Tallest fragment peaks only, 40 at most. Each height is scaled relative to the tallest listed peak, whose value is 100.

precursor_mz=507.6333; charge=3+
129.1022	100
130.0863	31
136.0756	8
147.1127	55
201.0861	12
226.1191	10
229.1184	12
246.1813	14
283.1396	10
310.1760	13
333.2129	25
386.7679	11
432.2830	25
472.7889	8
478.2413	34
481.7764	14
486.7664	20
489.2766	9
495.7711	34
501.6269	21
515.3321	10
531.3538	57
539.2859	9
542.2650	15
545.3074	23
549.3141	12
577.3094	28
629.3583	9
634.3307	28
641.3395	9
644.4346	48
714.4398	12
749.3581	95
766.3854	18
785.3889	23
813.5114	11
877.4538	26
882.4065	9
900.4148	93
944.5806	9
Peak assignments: 147.1127: y1 +K; 246.1813: y2 +V; 333.2129: y3 +S; 432.2830: y4 +V; 531.3538: y5 +V; 644.4346: y6 +I; 386.7679: y7^2+ +K; 944.5806: y9 +GD; 472.7889: y9^2+; 478.2413: b4; 577.3094: b5 +V; 634.3307: b6 +G; 749.3581: b7 +D; 877.4538: b8 +K; 495.7711: b9^2+ +I; 545.3074: b10^2+ +V; 129.1022: y1-H2O; 130.0863: y1-NH3; 486.7664: b9-H2O^2+; 549.3141: a5; 501.6269: prec-H2O^3+; 136.0756: imm Y
Assignment: RYASVGDKIVVSVK (0.99)
Modifications: none | Elemental formula: C68H117N19O20 | Precursor error: +3.8 ppm | Share of listed intensity explained: 71% | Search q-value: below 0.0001 | Species: Cellulophaga lytica | Observed mass: 1519.878 Da

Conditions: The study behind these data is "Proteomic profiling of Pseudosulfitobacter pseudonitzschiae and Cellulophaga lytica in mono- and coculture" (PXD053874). Species in the dataset: Cellulophaga lytica and Pseudosulfitobacter pseudonitzschiae. Recorded for this sample: material: cells from agar colonies; medium: RMAR agar (1.2% agar). Proteolytic enzyme: trypsin. The measurements used Orbitrap Exploris 480 as the mass spectrometer and HCD for fragmentation.